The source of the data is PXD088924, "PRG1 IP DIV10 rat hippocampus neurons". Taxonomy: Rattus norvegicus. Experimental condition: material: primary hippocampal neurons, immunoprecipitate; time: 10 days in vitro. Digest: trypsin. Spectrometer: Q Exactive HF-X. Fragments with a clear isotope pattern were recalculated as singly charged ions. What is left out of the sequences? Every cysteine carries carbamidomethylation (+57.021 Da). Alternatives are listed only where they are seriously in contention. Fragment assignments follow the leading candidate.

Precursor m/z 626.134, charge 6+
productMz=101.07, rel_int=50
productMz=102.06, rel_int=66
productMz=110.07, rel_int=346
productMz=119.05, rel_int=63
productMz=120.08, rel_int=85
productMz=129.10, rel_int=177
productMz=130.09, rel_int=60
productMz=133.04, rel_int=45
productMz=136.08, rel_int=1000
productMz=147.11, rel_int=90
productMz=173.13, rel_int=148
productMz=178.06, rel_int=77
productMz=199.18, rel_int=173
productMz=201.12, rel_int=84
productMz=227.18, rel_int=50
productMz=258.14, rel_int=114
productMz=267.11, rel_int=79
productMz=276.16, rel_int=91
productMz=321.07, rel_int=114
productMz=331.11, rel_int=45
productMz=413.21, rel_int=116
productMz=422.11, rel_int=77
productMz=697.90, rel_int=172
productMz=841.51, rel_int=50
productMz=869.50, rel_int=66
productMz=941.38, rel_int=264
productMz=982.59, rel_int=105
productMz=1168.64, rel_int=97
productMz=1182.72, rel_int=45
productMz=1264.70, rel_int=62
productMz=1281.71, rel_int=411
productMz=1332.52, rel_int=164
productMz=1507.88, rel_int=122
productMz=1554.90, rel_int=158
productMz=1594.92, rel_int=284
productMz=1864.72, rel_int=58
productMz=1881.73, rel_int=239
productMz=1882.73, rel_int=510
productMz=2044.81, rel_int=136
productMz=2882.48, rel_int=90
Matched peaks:
ion	m/z
imm. E	102.06
imm. H	110.07
y1-H2O	129.10
y1-NH3	130.09
a1	133.04
imm. Y	136.08
y1	147.11
int(LS-CO)	173.13
int(LI-CO)	199.18
int(LS)	201.12
int(LI)	227.18
y2-H2O	258.14
int(HE)	267.11
y2	276.16
b2	321.07
y3	413.21
b3	422.11
y11^2	697.90
b15^2	941.38
y9	1168.64
y10-NH3	1264.70
y10	1281.71
y12	1507.88
y13	1594.92
b15-NH3	1864.72
b15	1881.73
b15 13C	1882.73
b16	2044.81
Best match: CCTKPESERMPCTEDYLSLILNRLCVLHEK
Match confidence: good
Modifications: only the fixed ones
Monoisotopic mass: 3750.7660 Da
Bond coverage: 12 of 29
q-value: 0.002
Species: Bos taurus